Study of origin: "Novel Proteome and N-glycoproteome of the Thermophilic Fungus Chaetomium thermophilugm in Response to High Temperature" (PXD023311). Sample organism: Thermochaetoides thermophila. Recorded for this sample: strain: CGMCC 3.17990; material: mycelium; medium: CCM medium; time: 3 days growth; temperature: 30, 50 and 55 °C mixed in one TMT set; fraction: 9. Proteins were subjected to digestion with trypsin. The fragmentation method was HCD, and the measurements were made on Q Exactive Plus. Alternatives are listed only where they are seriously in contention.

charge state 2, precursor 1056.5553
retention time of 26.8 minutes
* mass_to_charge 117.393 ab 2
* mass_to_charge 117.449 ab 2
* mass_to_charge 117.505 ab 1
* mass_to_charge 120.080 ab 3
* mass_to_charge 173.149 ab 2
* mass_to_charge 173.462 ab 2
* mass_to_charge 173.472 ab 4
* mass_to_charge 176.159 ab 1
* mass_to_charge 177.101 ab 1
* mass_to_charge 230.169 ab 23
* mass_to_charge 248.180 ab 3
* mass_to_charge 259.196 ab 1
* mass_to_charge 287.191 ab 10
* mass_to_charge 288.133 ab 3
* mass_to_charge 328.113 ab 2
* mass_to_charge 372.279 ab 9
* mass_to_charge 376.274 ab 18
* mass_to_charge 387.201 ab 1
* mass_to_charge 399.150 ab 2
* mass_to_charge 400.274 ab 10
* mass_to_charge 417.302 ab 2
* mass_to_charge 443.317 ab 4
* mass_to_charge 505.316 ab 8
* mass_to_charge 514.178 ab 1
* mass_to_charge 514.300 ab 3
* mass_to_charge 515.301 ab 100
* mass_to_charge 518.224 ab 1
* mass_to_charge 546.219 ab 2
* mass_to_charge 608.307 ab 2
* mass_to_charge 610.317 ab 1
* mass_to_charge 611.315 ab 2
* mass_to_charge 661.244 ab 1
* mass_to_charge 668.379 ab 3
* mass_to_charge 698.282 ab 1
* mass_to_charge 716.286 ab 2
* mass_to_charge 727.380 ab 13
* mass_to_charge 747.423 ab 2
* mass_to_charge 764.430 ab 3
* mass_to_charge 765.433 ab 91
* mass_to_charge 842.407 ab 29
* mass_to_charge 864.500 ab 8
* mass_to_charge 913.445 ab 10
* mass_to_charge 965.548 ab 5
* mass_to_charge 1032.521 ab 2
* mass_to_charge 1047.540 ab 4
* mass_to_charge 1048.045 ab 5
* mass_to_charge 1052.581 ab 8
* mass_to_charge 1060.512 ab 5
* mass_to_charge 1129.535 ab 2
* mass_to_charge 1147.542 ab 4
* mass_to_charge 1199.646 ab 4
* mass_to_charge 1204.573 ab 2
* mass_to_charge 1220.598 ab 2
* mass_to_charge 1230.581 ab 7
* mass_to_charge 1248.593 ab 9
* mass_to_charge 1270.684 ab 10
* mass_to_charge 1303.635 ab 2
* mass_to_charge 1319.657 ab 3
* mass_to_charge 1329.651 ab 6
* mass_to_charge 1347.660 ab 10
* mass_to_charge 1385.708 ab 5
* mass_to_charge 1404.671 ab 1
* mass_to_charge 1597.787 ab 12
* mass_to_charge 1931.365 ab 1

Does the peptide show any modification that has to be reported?
Yes. To report: a TMT 6/10/11-plex tag on the N-terminus and a TMT 6/10/11-plex tag on K15.

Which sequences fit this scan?
(tmt)-GIDPDDAFSTVPYEK(tmt)
Posterior probability: 0.90
Also possible: none in contention

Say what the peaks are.
y1 at 376.274; y2 at 505.316; y3 at 668.379; y4 at 765.433; y5 at 864.500; y6 at 965.548; y7 at 1052.581; y8 at 1199.646; y9 at 1270.684; y10 at 1385.708; y12 at 1597.787; b1 at 287.191; b2 at 400.274; b3 at 515.301; b5 at 727.380; b6 at 842.407; b7 at 913.445; b8 at 1060.512; b9 at 1147.542; b10 at 1248.593; b11 at 1347.660; y4-H2O at 747.423; b9-H2O at 1129.535; b10-H2O at 1230.581; b11-H2O at 1329.651; a1 at 259.196; a2 at 372.279; a8 at 1032.521; a10 at 1220.598; a11 at 1319.657; parent-H2O^2 at 1047.540; int. DPD at 328.113; int. PDDA at 399.150; int. PDDAF at 546.219; imm. F at 120.080; tag ion at 230.169; parent-H2O^2+i at 1048.045

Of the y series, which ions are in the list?
y1, y2, y3, y4, y5, y6, y7, y8, y9, y10 and y12.